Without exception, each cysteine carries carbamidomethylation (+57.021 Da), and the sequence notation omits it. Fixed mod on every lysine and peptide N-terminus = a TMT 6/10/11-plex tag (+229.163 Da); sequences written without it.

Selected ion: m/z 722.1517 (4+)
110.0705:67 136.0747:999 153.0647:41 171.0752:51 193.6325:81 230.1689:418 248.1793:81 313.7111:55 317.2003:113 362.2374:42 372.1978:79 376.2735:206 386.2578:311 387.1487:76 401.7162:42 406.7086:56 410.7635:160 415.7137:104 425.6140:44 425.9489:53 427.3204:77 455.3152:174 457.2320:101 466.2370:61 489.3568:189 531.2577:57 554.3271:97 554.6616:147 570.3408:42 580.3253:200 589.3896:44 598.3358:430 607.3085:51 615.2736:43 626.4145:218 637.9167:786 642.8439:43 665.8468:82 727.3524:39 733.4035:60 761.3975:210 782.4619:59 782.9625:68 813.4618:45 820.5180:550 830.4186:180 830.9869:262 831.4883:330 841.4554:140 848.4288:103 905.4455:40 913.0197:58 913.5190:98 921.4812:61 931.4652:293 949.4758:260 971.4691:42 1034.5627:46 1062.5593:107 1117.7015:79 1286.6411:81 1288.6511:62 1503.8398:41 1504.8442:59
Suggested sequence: SPPSYSTLYPSSDPKPPHLK, probability 0.99
PTMs: only the fixed ones
Monoisotopic mass: 2884.5943 Da
Precursor mass error: -5.8 ppm
Matched intensity: 83%
Bond coverage: 15 of 19
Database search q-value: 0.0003
Assignments:
* 110.0705 = Imm-H
* 136.0747 = Imm-Y
* 230.1689 = whole tag
* 313.7111 = y3(2+)
* 317.2003 = b1
* 362.2374 = y4(2+)
* 376.2735 = y1
* 386.2578 = a2
* 387.1487 = int(PSSD)
* 410.7635 = y5(2+)
* 425.6140 = y7(3+)
* 425.9489 = y7(3+) 13C
* 427.3204 = int(PK-CO)
* 455.3152 = int(PK)
* 489.3568 = y2
* 554.3271 = y11(3+)
* 554.6616 = y11(3+) 13C
* 570.3408 = a4
* 580.3253 = b4-H2O
* 589.3896 = y6(2+)
* 598.3358 = b4
* 626.4145 = y3
* 637.9167 = y7(2+)
* 733.4035 = a5
* 761.3975 = b5
* 782.4619 = y10(2+)
* 782.9625 = y10(2+) 13C
* 820.5180 = y5
* 830.4186 = b6-H2O
* 830.9869 = y11(2+)
* 831.4883 = y11(2+) 13C
* 841.4554 = int(PSSDPK)
* 848.4288 = b6
* 921.4812 = a7
* 931.4652 = b7-H2O
* 949.4758 = b7
* 1034.5627 = a8
* 1062.5593 = b8

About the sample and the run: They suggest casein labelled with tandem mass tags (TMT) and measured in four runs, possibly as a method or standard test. The proteins had been digested by trypsin. Fragmentation by HCD.